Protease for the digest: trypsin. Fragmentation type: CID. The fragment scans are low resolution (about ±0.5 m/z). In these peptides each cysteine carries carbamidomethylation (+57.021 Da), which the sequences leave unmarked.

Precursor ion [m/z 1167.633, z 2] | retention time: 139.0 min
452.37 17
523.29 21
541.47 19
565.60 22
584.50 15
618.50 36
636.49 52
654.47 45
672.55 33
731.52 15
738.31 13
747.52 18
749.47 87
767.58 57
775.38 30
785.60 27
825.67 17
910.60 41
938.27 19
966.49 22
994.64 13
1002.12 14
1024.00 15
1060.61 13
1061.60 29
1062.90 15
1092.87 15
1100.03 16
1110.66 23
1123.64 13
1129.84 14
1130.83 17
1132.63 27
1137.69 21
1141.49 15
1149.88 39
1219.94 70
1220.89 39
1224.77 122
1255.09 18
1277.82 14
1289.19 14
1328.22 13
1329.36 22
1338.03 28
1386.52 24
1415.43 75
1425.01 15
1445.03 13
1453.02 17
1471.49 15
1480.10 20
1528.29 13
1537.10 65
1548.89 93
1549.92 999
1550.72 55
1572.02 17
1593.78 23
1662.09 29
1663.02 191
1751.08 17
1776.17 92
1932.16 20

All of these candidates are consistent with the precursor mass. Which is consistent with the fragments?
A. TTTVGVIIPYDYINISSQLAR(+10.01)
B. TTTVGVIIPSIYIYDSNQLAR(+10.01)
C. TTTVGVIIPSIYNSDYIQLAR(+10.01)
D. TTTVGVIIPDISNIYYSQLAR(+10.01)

Answer D: TTTVGVIIPDISNIYYSQLAR(+10.01). Compare the matched b and y ions: 14 for A, 10 for B, 10 for C and 20 for D.

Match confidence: confident
Matched peaks:
| m/z | ion |
|---|---|
| 584.50 | y5 |
| 747.52 | y6 |
| 910.60 | y7 |
| 1137.69 | y9 |
| 1224.77 | y10 |
| 1549.92 | y13 |
| 775.38 | y13++ |
| 1663.02 | y14 |
| 1776.17 | y15 |
| 1932.16 | y17 |
| 672.55 | b7 |
| 785.60 | b8 |
| 1110.66 | b11 |
| 1751.08 | b16 |
| 541.47 | b6-H2O |
| 654.47 | b7-H2O |
| 767.58 | b8-H2O |